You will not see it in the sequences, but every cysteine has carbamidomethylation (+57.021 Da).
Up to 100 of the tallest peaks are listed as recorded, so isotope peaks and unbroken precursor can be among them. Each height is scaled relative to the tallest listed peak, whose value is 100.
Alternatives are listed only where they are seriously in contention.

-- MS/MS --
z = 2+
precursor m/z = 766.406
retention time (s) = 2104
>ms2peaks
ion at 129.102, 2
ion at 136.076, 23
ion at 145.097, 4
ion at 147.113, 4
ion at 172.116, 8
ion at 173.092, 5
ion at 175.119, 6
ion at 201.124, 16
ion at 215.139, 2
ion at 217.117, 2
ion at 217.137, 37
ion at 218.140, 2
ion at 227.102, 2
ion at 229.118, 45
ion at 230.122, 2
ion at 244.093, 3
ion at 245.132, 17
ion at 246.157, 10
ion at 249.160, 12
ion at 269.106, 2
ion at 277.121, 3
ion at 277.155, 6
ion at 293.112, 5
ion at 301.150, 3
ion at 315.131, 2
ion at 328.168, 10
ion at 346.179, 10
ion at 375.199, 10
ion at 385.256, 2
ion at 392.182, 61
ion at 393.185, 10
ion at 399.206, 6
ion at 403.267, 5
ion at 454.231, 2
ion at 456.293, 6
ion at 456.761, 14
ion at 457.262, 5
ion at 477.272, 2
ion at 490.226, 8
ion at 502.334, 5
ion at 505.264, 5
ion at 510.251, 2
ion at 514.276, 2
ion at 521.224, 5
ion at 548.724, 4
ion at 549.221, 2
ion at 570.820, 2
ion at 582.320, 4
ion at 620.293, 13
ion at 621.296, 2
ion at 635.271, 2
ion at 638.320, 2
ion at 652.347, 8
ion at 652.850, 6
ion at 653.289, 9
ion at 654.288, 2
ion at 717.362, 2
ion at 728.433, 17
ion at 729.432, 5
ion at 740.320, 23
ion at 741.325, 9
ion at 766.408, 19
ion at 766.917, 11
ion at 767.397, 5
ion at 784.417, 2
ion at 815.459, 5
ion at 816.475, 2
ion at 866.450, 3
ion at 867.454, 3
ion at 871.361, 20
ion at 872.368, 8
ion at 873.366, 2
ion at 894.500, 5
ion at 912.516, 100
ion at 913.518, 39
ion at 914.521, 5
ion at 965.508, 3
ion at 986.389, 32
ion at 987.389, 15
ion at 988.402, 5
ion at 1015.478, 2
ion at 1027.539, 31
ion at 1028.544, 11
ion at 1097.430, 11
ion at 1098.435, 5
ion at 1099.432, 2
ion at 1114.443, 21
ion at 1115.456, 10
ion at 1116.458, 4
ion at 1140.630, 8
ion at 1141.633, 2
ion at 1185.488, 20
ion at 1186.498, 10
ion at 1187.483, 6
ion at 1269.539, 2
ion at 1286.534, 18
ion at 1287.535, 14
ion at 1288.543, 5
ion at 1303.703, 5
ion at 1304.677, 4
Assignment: VEYLDPSPEVQKK
Conf.: secure, 99%
Modified residues: none
Cleavages seen: 9 of 12
Protein's organism: Homo sapiens
Measured neutral mass: 1530.797 Da
What each peak is: 129.102 y1-H2O, 136.076 Imm-Y, 147.113 y1, 201.124 a2, 227.102 internal PE, 229.118 b2, 230.122 b2 M+1, 249.160 internal YL-CO, 277.155 internal YL, 293.112 internal EY, 385.256 y3-H2O, 392.182 b3, 393.185 b3 M+1, 403.267 y3, 454.231 internal PEVQ, 456.761 y8++, 457.262 y8++ M+1, 477.272 a4, 502.334 y4, 505.264 b4, 514.276 y9++, 521.224 internal EYLD, 570.820 y10++, 620.293 b5, 621.296 b5 M+1, 652.347 y11++, 652.850 y11++ M+1, 728.433 y6, 729.432 y6 M+1, 766.408 precursor++, 815.459 y7, 894.500 y8-H2O, 912.516 y8, 913.518 y8 M+1, 914.521 y8 M+2, 1027.539 y9, 1028.544 y9 M+1, 1140.630 y10, 1141.633 y10 M+1, 1303.703 y11

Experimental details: Sample source (organism): Homo sapiens. Fragmentation: HCD.